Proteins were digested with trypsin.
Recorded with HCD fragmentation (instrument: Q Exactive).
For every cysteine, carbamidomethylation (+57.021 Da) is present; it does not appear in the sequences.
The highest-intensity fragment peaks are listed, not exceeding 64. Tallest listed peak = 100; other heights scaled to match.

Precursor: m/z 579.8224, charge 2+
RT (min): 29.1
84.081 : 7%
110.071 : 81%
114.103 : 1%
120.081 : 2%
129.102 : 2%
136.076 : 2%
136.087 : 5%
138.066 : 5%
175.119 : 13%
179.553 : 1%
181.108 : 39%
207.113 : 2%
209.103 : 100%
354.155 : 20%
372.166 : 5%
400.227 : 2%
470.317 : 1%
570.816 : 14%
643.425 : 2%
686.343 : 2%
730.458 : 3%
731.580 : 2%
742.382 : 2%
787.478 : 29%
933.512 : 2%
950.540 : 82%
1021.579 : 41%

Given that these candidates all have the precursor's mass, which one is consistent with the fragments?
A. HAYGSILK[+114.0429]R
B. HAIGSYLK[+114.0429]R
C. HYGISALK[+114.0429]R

It is A, HAYGSILK[+114.0429]R. Compare the matched b and y ions: 9 for A, 5 for B and 3 for C.

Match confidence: firm, 99%
Fragment ions:
209.103  b2
950.540  y7
110.071  immonium H
1021.579  y8
181.108  a2
787.478  y6
354.155  b3-H2O
570.816  p-H2O²⁺
175.119  y1
372.166  b3
730.458  y5
400.227  y2-NH3
933.512  y7-NH3
742.382  b7
136.076  immonium Y
643.425  y4